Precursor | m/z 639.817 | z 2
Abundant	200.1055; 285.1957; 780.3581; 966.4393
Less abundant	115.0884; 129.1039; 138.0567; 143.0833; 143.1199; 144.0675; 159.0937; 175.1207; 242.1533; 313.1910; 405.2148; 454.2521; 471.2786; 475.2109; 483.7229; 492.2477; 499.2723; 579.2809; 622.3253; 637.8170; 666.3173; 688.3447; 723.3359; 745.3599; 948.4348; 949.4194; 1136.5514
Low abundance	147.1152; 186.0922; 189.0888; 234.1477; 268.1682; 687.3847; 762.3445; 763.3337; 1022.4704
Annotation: 115.0884 is a2, 129.1039 is y1-H2O, 143.0833 is b2, 147.1152 is y1, 159.0937 is immonium W, 200.1055 is b3, 234.1477 is y2, 242.1533 is int. AGL, 285.1957 is a4, 313.1910 is b4, 405.2148 is y4, 471.2786 is a5, 475.2109 is y10-NH3(2+), 483.7229 is y10(2+), 492.2477 is y5, 499.2723 is b5, 579.2809 is y6, 666.3173 is y7, 723.3359 is y8, 762.3445 is y9-H2O, 763.3337 is y9-NH3, 780.3581 is y9, 948.4348 is y10-H2O, 949.4194 is y10-NH3, 966.4393 is y10, 1136.5514 is y12
Match: AAGLWGGSSSGNSK, 99%
Chemical formula: C53H83N17O20
Intensity explained: 85%
Cleavages seen: 11 of 13
Protein match: Peptide ABC transporter substrate-binding protein (KIJ07_01280, A0ABS7V131)

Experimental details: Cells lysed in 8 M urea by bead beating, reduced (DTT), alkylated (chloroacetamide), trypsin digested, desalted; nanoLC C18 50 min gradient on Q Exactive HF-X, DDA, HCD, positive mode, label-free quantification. The sample: material: bacterial cells; medium: meat simulation medium; time: exponential growth phase. The protease used was trypsin. Spectra were acquired by HCD fragmentation; the instrument was Q Exactive HF-X.